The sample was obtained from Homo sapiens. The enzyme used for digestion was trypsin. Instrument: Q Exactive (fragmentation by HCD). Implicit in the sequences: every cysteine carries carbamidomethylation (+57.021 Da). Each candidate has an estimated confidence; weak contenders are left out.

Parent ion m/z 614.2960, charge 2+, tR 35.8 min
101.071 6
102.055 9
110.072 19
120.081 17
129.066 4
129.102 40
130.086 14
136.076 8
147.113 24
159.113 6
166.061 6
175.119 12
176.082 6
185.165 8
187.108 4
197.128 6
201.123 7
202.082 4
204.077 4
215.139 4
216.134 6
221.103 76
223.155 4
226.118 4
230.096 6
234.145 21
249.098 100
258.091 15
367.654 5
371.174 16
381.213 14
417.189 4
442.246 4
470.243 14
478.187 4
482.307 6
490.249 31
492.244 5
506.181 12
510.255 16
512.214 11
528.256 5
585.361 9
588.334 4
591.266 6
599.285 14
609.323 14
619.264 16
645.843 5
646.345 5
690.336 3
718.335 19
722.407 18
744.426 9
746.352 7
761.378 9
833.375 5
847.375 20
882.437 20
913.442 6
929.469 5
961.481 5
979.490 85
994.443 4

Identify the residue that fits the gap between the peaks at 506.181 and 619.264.
A residue mass of 113.084, that of leucine or isoleucine (L/I), matches the observed gap of 113.083.

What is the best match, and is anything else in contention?
(pyro)-QHPCLVEFSK
Est. probability: 99%
Also possible: n/a

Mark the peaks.
101.07	imm. Q
102.06	imm. E
110.07	imm. H
120.08	imm. F
129.10	y1-H2O
130.09	y1-NH3
147.11	y1
216.13	y2-H2O
221.10	a2
230.10	PC-CO internal
234.15	y2
249.10	b2
258.09	PC internal
371.17	PCL internal
381.21	y3
470.24	PCLV internal
478.19	a4
490.25	y8 2+
492.24	y4-H2O
506.18	b4
510.26	y4
591.27	a5
599.29	PCLVE internal
609.32	y5
619.26	b5
690.34	a6
718.34	b6
722.41	y6
746.35	PCLVEF internal
847.38	b7
882.44	y7
961.48	y8-H2O
979.49	y8
994.44	b8